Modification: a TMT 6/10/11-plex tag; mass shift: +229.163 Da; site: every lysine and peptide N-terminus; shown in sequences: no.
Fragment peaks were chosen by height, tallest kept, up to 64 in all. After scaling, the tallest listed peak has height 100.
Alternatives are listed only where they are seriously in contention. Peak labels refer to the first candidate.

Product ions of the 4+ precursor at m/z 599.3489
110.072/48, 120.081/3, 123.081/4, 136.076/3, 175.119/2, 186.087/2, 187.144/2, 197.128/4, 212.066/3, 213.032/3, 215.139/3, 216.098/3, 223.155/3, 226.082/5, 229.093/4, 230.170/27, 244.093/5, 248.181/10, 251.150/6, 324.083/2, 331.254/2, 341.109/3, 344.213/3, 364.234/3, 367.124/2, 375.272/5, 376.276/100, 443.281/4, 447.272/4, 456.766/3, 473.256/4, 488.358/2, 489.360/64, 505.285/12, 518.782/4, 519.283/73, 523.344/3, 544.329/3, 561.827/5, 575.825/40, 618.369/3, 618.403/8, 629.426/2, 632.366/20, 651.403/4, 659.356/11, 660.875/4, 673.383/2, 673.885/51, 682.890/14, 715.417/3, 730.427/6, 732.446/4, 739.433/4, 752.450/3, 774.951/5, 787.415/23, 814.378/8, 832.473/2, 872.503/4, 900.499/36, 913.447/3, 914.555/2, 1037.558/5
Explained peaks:
376.276: y_1
489.360: y_2
618.403: y_3
732.446: y_4
344.213: b_1
443.281: b_2
544.329: b_3
659.356: b_4
787.415: b_5
900.499: b_6
1037.558: b_7
519.283: b_7²⁺
575.825: b_8²⁺
632.366: b_9²⁺
682.890: b_10²⁺
739.433: b_11²⁺
774.951: b_12²⁺
715.417: y_4-NH3
673.885: b_10-H2O²⁺
730.427: b_11-H2O²⁺
872.503: a_6
186.087: AN internal
187.144: IT-CO internal
197.128: IT-H2O internal
215.139: IT internal
216.098: DQ-CO internal
223.155: IH-CO internal
229.093: NN internal
244.093: DQ internal
251.150: IH internal
364.234: IHL internal
110.072: H immonium
230.170: whole tag
Best candidate: NVTDQIHLITLANNELK - high
Modifications: only the fixed ones; Elemental formula: C100[13C]8H182N26[15N]2O32; Intensity explained: 83%; Bonds covered: 16 of 16; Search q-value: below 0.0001; From protein: Leucine rich repeat containing 20 (LRRC20, A0A9L0TG65); Protein positions: 90-106; Organism: Equus caballus; Observed mass: 2393.366 Da

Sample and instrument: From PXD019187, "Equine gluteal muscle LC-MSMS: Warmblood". The sample was sourced from Equus caballus. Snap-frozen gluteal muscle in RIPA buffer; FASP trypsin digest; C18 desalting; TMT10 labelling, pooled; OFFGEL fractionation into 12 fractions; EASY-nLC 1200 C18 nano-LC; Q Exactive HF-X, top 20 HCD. Recorded for this sample: strain: Warmblood; material: gluteus medius muscle; mixed groups: myofibrillar myopathy and control horses in one TMT10 set; extract: RIPA buffer protein extract, tryptic peptides. Proteolysis was carried out with trypsin.